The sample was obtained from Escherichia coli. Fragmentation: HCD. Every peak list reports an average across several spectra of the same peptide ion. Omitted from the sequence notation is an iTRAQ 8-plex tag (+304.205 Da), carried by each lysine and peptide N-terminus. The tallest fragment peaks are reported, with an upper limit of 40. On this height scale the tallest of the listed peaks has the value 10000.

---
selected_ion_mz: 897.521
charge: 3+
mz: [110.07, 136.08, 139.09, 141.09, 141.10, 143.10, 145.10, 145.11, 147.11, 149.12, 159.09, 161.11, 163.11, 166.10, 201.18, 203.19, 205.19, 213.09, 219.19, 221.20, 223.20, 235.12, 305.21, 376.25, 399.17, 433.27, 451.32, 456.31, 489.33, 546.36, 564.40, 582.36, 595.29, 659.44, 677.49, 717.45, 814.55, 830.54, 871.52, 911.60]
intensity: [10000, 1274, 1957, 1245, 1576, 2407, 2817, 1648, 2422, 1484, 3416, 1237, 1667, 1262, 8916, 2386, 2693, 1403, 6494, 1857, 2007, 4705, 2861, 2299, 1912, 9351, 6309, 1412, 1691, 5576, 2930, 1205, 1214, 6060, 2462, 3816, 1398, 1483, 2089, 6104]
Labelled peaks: 451.32 [y1] | 564.40 [y2] | 677.49 [y3] | 814.55 [y4] | 911.60 [y5] | 456.31 [y5++] | 433.27 [b1] | 546.36 [b2] | 659.44 [b3] | 871.52 [b5] | 213.09 [int PD] | 235.12 [int HP] | 399.17 [int PDW] | 110.07 [immonium H] | 159.09 [immonium W] | 305.21 [intact tag]
Top hit: QILPDWLTIEEHPHLLK, 99%
PTMs: only the fixed ones
Formula: C112[13C]14H200N30[15N]2O32
Theoretical neutral mass: 2689.5417 Da
Matched intensity: 54%
Backbone bonds with an ion: 9 of 16
Protein match: Metalloprotease PmbA (pmbA, P0AFK0)
Protein positions: 283-299